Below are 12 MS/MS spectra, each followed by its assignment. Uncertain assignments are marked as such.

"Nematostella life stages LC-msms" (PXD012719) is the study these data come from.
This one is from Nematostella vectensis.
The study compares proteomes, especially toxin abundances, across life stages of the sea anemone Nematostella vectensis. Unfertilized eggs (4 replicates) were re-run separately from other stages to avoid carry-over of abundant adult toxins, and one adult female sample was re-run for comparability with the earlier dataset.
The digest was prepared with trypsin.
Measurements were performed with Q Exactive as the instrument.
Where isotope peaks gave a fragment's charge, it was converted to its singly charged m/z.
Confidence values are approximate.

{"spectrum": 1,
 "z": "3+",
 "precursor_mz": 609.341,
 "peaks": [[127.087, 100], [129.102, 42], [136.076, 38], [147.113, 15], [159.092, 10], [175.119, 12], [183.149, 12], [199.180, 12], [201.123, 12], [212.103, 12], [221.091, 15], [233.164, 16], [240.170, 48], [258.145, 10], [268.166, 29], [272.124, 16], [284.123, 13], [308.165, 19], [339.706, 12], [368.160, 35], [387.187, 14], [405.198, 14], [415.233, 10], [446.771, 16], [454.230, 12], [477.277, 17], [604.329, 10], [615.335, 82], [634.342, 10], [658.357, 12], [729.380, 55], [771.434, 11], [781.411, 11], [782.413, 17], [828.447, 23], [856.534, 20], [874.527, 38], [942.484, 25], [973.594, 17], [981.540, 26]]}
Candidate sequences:
1. (+57.02)-PLFKDLLNVNPIEEK | 0.65
Assignments:
127.09 → a1
129.10 → y1-18
147.11 → y1
212.10 → internal NP
240.17 → a2
258.15 → y2-18
268.17 → b2
308.17 → y5^2
387.19 → y3-18
405.20 → y3
415.23 → b3
454.23 → internal NPIE
615.34 → y5
658.36 → b5
729.38 → y6
771.43 → b6
828.45 → y7
942.48 → y8
981.54 → b8-17

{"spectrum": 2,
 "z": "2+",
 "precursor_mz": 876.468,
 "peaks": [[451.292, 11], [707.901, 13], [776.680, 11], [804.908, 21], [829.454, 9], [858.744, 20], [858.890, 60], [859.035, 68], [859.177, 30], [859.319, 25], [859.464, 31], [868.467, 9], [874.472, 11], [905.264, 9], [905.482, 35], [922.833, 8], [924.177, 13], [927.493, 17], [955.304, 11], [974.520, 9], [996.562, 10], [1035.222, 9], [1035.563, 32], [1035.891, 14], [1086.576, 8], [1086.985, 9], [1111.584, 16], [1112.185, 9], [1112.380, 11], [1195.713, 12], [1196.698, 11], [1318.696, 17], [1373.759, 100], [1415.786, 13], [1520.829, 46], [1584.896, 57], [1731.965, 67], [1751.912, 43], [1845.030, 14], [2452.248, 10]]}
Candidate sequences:
1. TEFPGSTTLVLMWLR at M+1 | 0.45
2. LATVRHAM(+15.99)TGQLRSPP at M+1 | 0.10
Assignments (top candidate):
1373.76 → y12
1520.83 → y13

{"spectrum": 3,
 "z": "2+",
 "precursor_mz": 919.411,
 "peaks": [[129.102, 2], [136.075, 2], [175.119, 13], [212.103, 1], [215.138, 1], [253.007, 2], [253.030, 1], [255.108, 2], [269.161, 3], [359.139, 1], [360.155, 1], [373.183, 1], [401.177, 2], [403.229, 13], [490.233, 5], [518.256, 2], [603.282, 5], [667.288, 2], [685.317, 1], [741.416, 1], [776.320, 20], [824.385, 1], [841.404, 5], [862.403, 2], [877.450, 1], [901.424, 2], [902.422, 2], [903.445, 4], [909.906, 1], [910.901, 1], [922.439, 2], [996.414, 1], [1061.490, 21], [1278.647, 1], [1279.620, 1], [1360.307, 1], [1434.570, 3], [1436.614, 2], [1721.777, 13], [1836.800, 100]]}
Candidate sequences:
1. DREPYDGYPPEDIDR at M+1 | 0.99
Chemical formula: C79H113N21O30
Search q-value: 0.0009
Assignments:
136.08 → imm Y
175.12 → y1
255.11 → b2-17
373.18 → a3
401.18 → b3
403.23 → y3
518.26 → y4
667.29 → internal PPEDID
776.32 → b6
824.39 → y7-17
841.40 → y7
909.91 → prec-18^2
996.41 → b8
1061.49 → y9
1434.57 → b12
1721.78 → y14
1836.80 → prec

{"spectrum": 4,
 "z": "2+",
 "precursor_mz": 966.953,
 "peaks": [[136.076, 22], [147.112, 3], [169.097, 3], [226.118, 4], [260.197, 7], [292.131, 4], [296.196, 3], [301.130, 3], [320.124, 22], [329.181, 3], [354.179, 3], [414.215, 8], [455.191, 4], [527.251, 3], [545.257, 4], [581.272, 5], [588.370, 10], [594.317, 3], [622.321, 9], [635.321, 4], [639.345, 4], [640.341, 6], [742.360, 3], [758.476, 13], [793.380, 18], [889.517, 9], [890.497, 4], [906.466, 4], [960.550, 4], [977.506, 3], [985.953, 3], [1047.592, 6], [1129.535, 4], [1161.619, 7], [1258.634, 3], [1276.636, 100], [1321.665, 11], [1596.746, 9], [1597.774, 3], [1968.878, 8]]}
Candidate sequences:
1. FGDYQC(+57.02)NSAMGLSQILK at M+1 | 0.99
Chemical formula: C83H130N22O27S2
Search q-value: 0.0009
Assignments:
136.08 → imm Y
147.11 → y1
260.20 → y2
292.13 → a3
320.12 → b3
329.18 → internal LSQ
588.37 → y5
758.48 → y7
889.52 → y8
960.55 → y9
1047.59 → y10
1161.62 → y11
1321.67 → y12

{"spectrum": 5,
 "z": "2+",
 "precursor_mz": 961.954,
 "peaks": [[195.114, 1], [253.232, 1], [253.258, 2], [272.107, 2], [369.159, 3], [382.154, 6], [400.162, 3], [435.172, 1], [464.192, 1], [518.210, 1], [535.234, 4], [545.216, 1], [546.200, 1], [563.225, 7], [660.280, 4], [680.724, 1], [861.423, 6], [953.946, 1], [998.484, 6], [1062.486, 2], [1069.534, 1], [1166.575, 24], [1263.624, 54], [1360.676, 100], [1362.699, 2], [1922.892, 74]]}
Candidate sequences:
1. C(+39.99)KQYPPPAHGQIVC(+57.02)ER | 0.75
Assignments:
195.11 → internal PP
272.11 → b2
382.15 → b3-18
400.16 → b3
464.19 → y3
535.23 → a4
545.22 → b4-18
546.20 → b4-17
563.23 → b4
660.28 → b5
861.42 → y7
998.48 → y8
1062.49 → b9
1166.58 → y10
1263.62 → y11
1360.68 → y12
1922.89 → prec

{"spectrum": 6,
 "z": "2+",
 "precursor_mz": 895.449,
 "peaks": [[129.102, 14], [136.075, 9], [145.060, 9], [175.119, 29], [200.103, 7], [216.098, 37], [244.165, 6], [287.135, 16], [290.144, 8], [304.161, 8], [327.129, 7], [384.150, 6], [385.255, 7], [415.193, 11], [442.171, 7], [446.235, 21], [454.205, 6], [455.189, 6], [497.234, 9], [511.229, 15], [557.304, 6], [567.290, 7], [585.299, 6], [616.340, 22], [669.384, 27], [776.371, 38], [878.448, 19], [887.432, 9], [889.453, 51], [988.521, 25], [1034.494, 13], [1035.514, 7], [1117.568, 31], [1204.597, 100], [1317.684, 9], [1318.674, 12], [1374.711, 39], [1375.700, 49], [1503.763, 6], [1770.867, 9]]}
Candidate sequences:
1. SGAAQGLSEVLC(+57.02)GLGVDR at M+1 | 0.99
Chemical formula: C73H125N23O27S
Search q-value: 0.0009
Assignments:
145.06 → b2
175.12 → y1
200.10 → internal AQ
216.10 → b3
287.14 → b4
290.14 → y2
415.19 → b5
446.24 → y4
454.21 → b6-18
455.19 → b6-17
557.30 → a7
567.29 → b7-18
585.30 → b7
616.34 → y6
776.37 → y7
889.45 → y8
988.52 → y9
1117.57 → y10
1204.60 → y11
1317.68 → y12
1374.71 → y13

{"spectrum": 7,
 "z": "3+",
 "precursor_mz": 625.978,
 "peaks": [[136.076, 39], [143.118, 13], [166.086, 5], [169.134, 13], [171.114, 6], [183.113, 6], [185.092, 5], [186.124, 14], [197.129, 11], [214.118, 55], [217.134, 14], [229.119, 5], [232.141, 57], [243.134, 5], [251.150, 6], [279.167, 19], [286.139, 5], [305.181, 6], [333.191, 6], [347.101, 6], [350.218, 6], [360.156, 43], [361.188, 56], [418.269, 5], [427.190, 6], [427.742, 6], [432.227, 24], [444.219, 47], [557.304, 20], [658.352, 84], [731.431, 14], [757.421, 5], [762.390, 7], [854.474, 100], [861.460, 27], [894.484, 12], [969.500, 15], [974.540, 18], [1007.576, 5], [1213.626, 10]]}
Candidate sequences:
1. (+43.01)-GIFASGSPFDPVTLPDGR | 0.90
Chemical formula: C84H126N22O27
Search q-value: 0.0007
Assignments:
169.13 → internal PV-28
185.09 → internal SP
186.12 → a2
197.13 → internal PV
214.12 → b2
232.14 → y2
333.19 → a3
360.16 → internal PFD
361.19 → b3
427.19 → y4-17
427.74 → y8^2
432.23 → b4
444.22 → y4
557.30 → y5
658.35 → y6
757.42 → y7
854.47 → y8
969.50 → y9
1213.63 → y11

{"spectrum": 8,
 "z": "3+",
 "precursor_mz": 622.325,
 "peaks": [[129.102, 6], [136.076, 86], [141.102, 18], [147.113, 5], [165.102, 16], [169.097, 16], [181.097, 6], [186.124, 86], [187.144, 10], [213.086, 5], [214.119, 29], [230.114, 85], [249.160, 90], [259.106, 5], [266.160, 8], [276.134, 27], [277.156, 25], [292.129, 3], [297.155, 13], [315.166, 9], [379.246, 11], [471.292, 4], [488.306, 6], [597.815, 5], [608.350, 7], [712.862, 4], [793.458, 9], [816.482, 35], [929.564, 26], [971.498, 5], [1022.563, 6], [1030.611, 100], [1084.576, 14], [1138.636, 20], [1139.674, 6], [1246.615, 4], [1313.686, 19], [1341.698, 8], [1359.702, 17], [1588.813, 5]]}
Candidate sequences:
1. YIFQYQSDVIHKIPN | 0.90
Chemical formula: C88H129N21O24
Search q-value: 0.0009
Assignments:
136.08 → imm Y
213.09 → y2-17
230.11 → y2
249.16 → a2
277.16 → b2
379.25 → internal IHK
471.29 → y4
608.35 → y5
712.86 → y12-17^2
1022.56 → y9
1313.69 → y11
1588.81 → y13

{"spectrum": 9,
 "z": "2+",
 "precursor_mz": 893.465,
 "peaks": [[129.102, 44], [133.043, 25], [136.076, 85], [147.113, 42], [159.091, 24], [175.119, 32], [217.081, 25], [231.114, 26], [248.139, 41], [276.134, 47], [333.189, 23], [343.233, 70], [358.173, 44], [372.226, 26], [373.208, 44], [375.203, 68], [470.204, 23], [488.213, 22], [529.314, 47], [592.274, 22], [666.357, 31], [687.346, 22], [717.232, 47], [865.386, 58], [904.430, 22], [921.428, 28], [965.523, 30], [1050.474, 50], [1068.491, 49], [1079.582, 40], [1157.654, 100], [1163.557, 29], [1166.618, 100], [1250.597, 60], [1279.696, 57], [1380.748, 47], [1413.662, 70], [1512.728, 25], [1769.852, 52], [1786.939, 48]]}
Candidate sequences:
1. EAGFTLSNSVLYAVSAR at M+1 | 0.99
Chemical formula: C79H125N21O26
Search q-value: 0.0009
Assignments:
136.08 → imm Y
175.12 → y1
276.13 → internal AGF
333.19 → y3
488.21 → b5-18
666.36 → y6
1079.58 → y10
1166.62 → y11
1279.70 → y12
1380.75 → y13

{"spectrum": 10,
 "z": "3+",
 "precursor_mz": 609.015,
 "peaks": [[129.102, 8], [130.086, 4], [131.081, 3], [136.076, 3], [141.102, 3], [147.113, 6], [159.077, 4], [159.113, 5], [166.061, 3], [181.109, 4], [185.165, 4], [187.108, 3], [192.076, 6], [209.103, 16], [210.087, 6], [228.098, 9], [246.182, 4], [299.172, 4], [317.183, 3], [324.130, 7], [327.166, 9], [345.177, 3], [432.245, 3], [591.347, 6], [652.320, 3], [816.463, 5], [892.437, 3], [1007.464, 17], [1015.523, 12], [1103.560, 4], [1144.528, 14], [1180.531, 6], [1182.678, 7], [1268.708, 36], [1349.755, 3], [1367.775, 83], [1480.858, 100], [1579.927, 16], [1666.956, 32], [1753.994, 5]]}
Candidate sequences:
1. ASSVIVSGTPVRRPIGQT | 0.90
Chemical formula: C78H137N25O25
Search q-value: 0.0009
Assignments:
131.08 → a2
159.08 → b2
159.11 → internal SV-28
187.11 → internal SV
228.10 → b3-18
299.17 → internal IGQ
317.18 → a4
327.17 → b4-18
345.18 → b4
591.35 → y11^2
1268.71 → y12
1349.76 → y13-18
1367.78 → y13
1480.86 → y14
1579.93 → y15
1666.96 → y16
1753.99 → y17

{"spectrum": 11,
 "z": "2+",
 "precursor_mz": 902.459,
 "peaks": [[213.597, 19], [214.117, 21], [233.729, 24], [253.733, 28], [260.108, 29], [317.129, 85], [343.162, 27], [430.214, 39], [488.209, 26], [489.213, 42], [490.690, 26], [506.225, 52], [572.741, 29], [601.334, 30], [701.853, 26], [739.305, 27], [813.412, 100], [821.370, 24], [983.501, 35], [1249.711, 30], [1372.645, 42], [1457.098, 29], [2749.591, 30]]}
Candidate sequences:
1. (+43.01)-AVEYLTTGIPDLPSER | 0.40
Assignments:
214.12 → b2
343.16 → b3
488.21 → b4-18
506.23 → b4
601.33 → y5
813.41 → y7
983.50 → y9

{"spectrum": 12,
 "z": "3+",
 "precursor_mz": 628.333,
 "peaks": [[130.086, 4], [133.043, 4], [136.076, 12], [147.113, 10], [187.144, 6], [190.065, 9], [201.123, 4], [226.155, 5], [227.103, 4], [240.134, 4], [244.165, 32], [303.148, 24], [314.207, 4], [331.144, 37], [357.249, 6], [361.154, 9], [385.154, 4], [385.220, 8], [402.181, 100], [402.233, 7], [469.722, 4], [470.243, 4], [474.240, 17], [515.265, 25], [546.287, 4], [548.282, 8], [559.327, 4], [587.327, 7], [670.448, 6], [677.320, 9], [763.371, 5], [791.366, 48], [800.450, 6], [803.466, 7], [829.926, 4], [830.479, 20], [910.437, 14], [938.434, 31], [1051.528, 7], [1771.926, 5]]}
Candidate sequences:
1. RIDYENFLC(+57.02)SLLIPK at M+2 | 0.90
Chemical formula: C86H137N21O24S
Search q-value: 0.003
Assignments:
130.09 → y1-17
133.04 → imm C(cam)
136.08 → imm Y
147.11 → y1
226.16 → y2-18
244.17 → y2
314.21 → internal SLL
357.25 → y3
361.15 → internal LC(+57.02)S
385.22 → b3
469.72 → b7^2
474.24 → internal LC(+57.02)SL
548.28 → b4
670.45 → y6
677.32 → b5
763.37 → a6
791.37 → b6
830.48 → y7
910.44 → a7
938.43 → b7
1051.53 → b8